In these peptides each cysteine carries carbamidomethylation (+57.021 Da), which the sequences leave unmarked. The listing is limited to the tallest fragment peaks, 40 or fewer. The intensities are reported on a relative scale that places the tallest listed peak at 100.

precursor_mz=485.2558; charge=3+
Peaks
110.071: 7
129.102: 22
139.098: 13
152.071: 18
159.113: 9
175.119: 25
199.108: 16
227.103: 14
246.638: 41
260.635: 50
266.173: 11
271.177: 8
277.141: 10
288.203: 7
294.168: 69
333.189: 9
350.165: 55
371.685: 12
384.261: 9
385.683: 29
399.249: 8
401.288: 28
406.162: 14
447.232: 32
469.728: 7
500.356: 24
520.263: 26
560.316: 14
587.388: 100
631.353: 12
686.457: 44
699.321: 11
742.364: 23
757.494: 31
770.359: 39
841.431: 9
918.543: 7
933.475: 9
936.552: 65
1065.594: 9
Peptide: no confident match
Neutral mass: 1452.746 Da

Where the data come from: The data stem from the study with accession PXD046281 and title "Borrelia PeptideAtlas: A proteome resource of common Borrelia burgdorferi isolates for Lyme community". The sample material stems from Borreliella burgdorferi. Conditions of this sample: run type: fraction series; strain: B31-5A4; extract: total proteome, high pH reversed-phase fractionation; fraction: fraction 4.